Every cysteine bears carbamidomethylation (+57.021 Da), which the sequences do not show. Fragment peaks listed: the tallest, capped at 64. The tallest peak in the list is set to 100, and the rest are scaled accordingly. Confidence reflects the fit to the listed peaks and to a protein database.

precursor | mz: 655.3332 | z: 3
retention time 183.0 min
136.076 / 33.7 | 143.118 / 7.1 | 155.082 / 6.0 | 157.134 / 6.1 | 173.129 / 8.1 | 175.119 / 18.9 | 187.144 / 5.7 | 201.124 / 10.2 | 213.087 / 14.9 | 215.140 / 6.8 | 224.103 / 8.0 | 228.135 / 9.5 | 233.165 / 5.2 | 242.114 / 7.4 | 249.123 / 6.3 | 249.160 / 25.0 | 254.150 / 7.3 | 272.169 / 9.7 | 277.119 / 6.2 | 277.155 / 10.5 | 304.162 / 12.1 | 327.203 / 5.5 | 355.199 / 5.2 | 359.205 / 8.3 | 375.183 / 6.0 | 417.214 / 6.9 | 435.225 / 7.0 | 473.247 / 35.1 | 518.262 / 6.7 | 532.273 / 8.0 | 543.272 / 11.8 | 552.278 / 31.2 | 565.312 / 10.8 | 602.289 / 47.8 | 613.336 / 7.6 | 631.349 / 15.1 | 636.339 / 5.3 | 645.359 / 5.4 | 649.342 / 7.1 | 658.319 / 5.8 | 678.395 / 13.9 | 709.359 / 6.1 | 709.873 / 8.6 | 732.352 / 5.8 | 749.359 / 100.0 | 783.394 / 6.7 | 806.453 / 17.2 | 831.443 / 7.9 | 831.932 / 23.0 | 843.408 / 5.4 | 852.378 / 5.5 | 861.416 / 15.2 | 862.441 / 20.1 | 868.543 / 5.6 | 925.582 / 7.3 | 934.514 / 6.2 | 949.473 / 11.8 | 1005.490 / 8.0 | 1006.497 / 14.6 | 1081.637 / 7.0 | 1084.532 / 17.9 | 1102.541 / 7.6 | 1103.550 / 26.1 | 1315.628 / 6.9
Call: LYGTLTPDPGSIFENSPR
Est. probability: 99%
Formula: C88H134N22O29 | Calculated monoisotopic mass: 1962.9687 Da | Error: +4.6 ppm | Explained intensity: 69% | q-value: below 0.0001
Peaks accounted for: 136.08 (imm Y); 155.08 (internal PG); 173.13 (internal SI-CO); 175.12 (y1); 187.14 (internal TL-CO); 201.12 (internal SI); 213.09 (internal PD); 215.14 (internal TL); 224.10 (internal PGS-H2O); 242.11 (internal PGS); 249.12 (internal FE-CO); 249.16 (a2); 272.17 (y2); 277.12 (internal FE); 277.16 (b2); 355.20 (internal PGSI); 359.21 (y3); 375.18 (y6²⁺); 417.21 (b4-H2O); 435.23 (b4); 473.25 (y4); 543.27 (y10-H2O²⁺); 552.28 (y10²⁺); 602.29 (y5); 631.35 (b6-H2O); 658.32 (y12²⁺); 749.36 (y6); 862.44 (y7); 949.47 (y8); 1006.50 (y9); 1084.53 (b11-H2O); 1102.54 (b11); 1103.55 (y10); 1315.63 (y12)
Probable co-eluting peptide: LDFQQLSFGVR (2+, m/z 655.35): 565.31 (y5); 678.40 (y6); 806.45 (y7); 934.51 (y8)

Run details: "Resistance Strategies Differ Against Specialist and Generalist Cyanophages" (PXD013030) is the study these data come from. The sample: organism: Synechococcus; treatment: cyanophage infection. For digestion, trypsin was used. Instrument: Q Exactive, HCD.